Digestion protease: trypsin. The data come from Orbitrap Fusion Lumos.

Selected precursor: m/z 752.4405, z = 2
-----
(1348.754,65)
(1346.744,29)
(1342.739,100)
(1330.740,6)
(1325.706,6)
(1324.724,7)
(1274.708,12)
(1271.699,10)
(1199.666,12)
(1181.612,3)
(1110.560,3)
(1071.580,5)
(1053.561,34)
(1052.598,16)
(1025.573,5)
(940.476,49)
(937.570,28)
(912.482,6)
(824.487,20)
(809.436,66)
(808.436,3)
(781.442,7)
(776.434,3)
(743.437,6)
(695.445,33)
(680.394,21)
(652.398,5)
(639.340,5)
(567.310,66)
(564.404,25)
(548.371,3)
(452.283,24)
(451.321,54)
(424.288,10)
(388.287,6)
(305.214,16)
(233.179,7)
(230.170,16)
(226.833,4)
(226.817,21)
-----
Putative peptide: [TMTpro]-FDLEMLK[TMTpro], very strong, 99%
Elemental formula: C57[13C]14H116N10[15N]4O18S
Calculated monoisotopic mass: 1502.8664 Da
Bonds covered: 6 of 6
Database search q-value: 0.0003
Observed mass: 1502.866 Da
Stretches of unproven order: none
Fragment annotation: cleaved tag 305.214 | a1 424.288 | y1 451.321 | b1 452.283 | y2 564.404 | b2 567.310 | a3 652.398 | b3 680.394 | y3 695.445 | precursor-H2O++ 743.437 | a4 781.442 | b4 809.436 | y4 824.487 | a5 912.482 | y5 937.570 | b5 940.476 | a6 1025.573 | y6 1052.598 | b6 1053.561